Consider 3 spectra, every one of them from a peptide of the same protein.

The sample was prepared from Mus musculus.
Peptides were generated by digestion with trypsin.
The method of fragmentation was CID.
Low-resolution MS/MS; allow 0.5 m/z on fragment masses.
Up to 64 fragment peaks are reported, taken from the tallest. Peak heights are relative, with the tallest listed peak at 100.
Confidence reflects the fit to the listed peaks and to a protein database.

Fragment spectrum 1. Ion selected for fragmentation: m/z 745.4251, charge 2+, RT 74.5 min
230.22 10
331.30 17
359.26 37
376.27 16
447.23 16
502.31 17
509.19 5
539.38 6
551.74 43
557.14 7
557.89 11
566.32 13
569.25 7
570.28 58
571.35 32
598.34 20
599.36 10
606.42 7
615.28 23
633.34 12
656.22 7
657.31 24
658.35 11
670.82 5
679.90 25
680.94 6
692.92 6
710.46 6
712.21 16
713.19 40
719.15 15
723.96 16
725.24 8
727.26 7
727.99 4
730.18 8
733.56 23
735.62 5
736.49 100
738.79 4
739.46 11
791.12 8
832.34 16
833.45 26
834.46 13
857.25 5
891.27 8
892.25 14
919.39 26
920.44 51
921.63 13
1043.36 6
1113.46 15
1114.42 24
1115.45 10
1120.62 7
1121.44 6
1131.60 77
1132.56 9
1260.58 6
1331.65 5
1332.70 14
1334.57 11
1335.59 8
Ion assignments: a1 = 331.30 | b1 = 359.26 | y1 = 376.27 | y2 = 447.23 | y8(2+) = 566.32 | b3 = 569.25 | y3-H2O = 615.28 | y3 = 633.34 | b4 = 656.22 | b5-H2O = 725.24 | parent-H2O(2+) = 736.49 | y5 = 834.46 | b7 = 1043.36 | b8 = 1114.42 | b8 M+1 = 1115.45 | y8 = 1131.60 | y8 M+1 = 1132.56
Candidate: [+229.1629]-EPLSSNWAK[+229.1629]
P(correct): 99%
Runners-up: none close

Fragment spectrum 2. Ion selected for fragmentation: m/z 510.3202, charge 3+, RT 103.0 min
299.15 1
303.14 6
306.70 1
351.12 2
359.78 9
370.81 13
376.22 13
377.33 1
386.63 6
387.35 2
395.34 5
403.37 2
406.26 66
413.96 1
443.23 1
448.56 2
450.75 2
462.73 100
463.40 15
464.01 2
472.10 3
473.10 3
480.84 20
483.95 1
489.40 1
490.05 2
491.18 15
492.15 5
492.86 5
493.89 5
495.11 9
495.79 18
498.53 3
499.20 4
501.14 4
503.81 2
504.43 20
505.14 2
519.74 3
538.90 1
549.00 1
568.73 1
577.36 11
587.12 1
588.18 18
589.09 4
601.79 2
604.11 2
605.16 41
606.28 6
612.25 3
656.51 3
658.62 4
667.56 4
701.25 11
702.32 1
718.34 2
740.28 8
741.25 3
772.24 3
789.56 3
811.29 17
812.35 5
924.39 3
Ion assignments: y4(2+) = 359.78 | b5(2+) = 370.81 | y1 = 376.22 | y1 M+1 = 377.33 | y5(2+) = 395.34 | b6(2+) = 406.26 | b7(2+) = 462.73 | y2 = 491.18 | y2 M+1 = 492.15 | b3 = 499.20 | parent-H2O(3+) = 504.43 | b8(2+) = 519.74 | b9(2+) = 577.36 | y3-NH3 = 588.18 | y3-NH3 M+1 = 589.09 | y3 = 605.16 | y3 M+1 = 606.28 | b4 = 612.25 | y4-NH3 = 701.25 | y4-NH3 M+1 = 702.32 | b5 = 740.28 | b5 M+1 = 741.25 | b6 = 811.29 | b6 M+1 = 812.35 | b7 = 924.39
Candidate: [+229.1629]-GVLLQALNDK[+229.1629]
P(correct): 99%
Runners-up: none close

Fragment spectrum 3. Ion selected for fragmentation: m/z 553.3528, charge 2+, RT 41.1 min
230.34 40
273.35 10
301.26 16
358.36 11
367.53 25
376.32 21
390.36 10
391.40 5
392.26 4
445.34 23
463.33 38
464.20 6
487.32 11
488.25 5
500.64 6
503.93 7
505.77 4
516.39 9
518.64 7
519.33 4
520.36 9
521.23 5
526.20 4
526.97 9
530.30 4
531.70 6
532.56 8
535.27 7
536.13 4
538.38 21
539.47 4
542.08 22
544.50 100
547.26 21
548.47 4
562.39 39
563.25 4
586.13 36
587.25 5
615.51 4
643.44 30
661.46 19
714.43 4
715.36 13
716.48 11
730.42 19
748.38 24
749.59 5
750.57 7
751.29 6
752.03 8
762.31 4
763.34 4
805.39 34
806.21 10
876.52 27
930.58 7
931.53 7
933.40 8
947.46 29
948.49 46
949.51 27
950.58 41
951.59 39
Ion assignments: b1 = 301.26 | b2 or y1-H2O = 358.36 | y1 = 376.32 | b3 or y2-H2O = 445.34 | y2 = 463.33 | y2 M+1 = 464.20 | a4 = 516.39 | parent-H2O(2+) = 544.50 | y3 = 562.39 | y3 M+1 = 563.25 | a5 = 615.51 | b5 = 643.44 | y4 = 661.46 | b6 = 730.42 | y5 = 748.38 | y6 = 805.39 | y6 M+1 = 806.21
Candidate: [+229.1629]-AGSVVSK[+229.1629]
P(correct): 99%
Runners-up: none close

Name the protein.
Kinesin-like protein KIF1B (Kif1b, Q60575).